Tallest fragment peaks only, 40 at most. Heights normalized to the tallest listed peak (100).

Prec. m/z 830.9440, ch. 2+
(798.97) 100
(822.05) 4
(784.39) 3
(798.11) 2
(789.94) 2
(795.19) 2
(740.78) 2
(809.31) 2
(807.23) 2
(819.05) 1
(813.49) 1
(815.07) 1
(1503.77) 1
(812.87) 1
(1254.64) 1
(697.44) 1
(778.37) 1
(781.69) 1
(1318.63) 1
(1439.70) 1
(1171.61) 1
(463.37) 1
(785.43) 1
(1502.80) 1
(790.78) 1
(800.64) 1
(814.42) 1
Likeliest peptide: (+229.16)-LM(+15.99)QC(+57.02)VSSFSK(+229.16)
Confidence: fairly confident
Mods: a TMT 6/10/11-plex tag on the N-terminus, oxidation on M2, carbamidomethylation on C4 and a TMT 6/10/11-plex tag on K10
Molecular formula: C66[13C]8H123N15[15N]2O21S2
Precursor mass error: +0.3 ppm
Matched intensity: 6%
Protein's organism: Homo sapiens
Neutral mass: 1659.873 Da
Fragment annotation:
697.44 y4
784.39 y5
822.05 parent-H2O++
785.43 y5 13C

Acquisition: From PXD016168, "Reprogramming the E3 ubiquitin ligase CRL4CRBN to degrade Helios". The sample under study is from Homo sapiens. Sample details: run type: fraction series; strain: Jurkat; material: cells; health: T-cell acute lymphoblastic leukemia cell line; time: 4 hours; tmt channels: vehicle (DMSO) x3, ALV1 1 µM, ALV2 1 µM; fraction: 9. The peptides come from proteins digested with trypsin. How were the spectra acquired? On Orbitrap Fusion Lumos, using CID. Fragment m/z values are accurate only to about 0.5.